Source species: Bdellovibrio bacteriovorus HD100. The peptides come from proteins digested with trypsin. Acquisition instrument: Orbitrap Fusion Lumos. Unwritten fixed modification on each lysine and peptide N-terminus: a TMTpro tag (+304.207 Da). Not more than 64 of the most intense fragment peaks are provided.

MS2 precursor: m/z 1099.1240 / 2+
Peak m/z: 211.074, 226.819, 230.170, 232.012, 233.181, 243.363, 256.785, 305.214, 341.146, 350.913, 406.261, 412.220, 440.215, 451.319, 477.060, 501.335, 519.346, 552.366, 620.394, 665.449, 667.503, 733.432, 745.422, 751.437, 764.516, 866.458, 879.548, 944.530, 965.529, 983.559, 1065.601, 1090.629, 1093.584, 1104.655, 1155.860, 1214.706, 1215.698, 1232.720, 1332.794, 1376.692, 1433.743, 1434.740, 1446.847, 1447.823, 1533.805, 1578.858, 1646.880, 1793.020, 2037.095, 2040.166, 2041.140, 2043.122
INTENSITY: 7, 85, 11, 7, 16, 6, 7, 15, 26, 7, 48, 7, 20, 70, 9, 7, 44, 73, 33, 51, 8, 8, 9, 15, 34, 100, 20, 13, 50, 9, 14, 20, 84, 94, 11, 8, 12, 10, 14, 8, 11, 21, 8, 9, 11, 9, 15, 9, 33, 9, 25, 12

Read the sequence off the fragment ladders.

The neutral mass is 2196.233 Da for the 2+ precursor at m/z 1099.1240.

y-ion ladder, read starting at the C-terminus, from H2O plus a proton (19.018):
y1 451.319: +432.301 = K(+304.21)
y2 552.366: +101.047 = T
y3 665.449: +113.083 = L/I
y4 764.516: +99.067 = V
y5 879.548: +115.032 = D
y7 1104.655: +225.107 = a gap (could be P + Q, in either order)
y8 1232.720: +128.065 = Q
What remains between the final y ion and the whole peptide (MH+)? 964.52 = a gap that this step does not resolve

b ions read from the N-terminal end; the starting point is a proton (1.007):
b1 406.261: +405.254 = T with the terminal +304.21
b2 519.346: +113.085 = L/I
b3 620.394: +101.048 = T
b4 751.437: +131.043 = M
b5 866.458: +115.021 = D
b6 965.529: +99.071 = V
b7 1093.584: +128.055 = Q

The steps fix TLTMDVQ{225.107}DVLTK, where a mass stands for residues that they leave open. Mass does not tell L from I, so L stands for either.

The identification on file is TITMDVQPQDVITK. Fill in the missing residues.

Gap 225.107 -> PQ (225.111)
Its calculated mass is 2196.232 Da, and the precursor gives 2196.233.

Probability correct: 0.99
Explained peaks: 305.214 is whole tag | 341.146 is internal PQD | 406.261 is b1 | 440.215 is internal DVQP | 451.319 is y1 | 501.335 is b2-H2O | 519.346 is b2 | 552.366 is y2 | 620.394 is b3 | 665.449 is y3 | 751.437 is b4 | 764.516 is y4 | 866.458 is b5 | 879.548 is y5 | 965.529 is b6 | 1093.584 is b7 | 1104.655 is y7 | 1214.706 is y8-H2O | 1215.698 is y8-NH3 | 1232.720 is y8